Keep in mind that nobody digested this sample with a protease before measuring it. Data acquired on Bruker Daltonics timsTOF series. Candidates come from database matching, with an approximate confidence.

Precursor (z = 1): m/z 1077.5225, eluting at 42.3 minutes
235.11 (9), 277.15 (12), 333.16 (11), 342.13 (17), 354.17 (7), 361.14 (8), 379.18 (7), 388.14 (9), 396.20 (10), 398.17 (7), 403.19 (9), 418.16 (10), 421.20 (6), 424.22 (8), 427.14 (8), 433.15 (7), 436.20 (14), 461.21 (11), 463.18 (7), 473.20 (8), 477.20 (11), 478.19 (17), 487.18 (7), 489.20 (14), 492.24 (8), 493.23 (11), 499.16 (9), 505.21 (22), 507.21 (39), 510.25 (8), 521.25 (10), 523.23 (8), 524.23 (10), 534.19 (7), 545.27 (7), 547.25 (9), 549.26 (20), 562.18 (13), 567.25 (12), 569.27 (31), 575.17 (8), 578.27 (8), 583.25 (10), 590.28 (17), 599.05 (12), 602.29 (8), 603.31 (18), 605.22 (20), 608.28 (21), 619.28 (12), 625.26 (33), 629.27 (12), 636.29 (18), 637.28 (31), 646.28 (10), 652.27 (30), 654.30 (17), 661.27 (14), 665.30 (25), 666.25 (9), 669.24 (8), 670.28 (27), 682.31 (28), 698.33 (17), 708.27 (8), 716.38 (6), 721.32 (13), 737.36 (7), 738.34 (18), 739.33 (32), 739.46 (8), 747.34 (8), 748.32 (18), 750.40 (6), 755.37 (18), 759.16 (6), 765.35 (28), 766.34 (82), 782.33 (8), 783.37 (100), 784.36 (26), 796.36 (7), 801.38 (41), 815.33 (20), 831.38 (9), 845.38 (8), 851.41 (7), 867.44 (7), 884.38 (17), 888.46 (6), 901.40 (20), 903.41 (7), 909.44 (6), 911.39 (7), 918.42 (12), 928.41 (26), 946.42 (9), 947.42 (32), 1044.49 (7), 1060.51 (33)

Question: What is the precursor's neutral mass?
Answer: 1076.515 Da, which is the difference m/z − 1.00728 multiplied by 1.

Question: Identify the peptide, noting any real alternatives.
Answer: IYFSGNTYL
Confidence: very high, 99%
Alternative assignments: none in contention

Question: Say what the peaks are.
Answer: b2 277.15, y3 396.20, YFS internal 398.17, b3 424.22, y4-H2O 492.24, b4-H2O 493.23, y4 510.25, y5-H2O 549.26, y5 567.25, y6-H2O 636.29, y6-NH3 637.28, y6 654.30, b6-NH3 665.30, b6 682.31, a7 755.37, b7-H2O 765.35, b7-NH3 766.34, b7 783.37, y7-NH3 784.36, y7 801.38, a8 918.42, b8-H2O 928.41, b8 946.42, y8-NH3 947.42, parent-NH3 1060.51

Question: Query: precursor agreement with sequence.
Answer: Computed m/z 1077.5251, giving -2.4 ppm error.